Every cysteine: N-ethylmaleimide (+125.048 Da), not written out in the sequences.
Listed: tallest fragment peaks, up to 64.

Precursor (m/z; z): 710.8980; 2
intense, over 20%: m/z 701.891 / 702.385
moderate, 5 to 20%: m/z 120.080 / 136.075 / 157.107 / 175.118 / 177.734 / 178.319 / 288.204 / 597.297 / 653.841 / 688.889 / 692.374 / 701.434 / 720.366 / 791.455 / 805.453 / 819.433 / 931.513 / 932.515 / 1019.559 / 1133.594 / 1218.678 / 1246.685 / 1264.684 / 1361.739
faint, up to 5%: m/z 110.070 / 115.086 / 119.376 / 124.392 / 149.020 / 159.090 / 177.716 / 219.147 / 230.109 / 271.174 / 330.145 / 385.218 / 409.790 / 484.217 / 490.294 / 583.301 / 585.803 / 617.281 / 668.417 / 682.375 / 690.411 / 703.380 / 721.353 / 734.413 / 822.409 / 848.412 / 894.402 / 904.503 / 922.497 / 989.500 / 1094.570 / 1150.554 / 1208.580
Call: RGIYTEVLSNLR [high, 99%]
Modifications: none
Mass error: -1.4 ppm
Bond coverage: 9 of 11
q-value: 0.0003
Precursor neutral mass: 1419.781 Da
Identified fragments: 702.385 (prec-17^2+), 701.891 (prec-18^2+), 1264.684 (y11), 175.118 (y1), 1133.594 (b10), 932.515 (b8), 1246.685 (b11), 1019.559 (b9), 819.433 (b7), 157.107 (y1-18), 720.366 (b6), 1218.678 (a11), 692.374 (a6), 931.513 (y8), 136.075 (Imm-Y), 701.434 (y6), 288.204 (y2), 271.174 (y2-17), 1094.570 (y9), 385.218 (y3-17)

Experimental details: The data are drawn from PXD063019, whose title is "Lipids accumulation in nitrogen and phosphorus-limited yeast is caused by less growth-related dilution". The study covers Yarrowia lipolytica and Rhodotorula toruloides. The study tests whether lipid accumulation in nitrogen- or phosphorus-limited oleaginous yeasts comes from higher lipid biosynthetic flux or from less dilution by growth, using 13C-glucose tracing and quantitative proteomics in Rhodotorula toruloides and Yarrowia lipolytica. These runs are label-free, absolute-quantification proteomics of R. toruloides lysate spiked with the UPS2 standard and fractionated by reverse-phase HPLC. Sample conditions: strain: IFO0880; material: cells; method: label-free data-dependent acquisition, Orbitrap Fusion Lumos. Proteolytic enzyme: trypsin. Fragmented by HCD.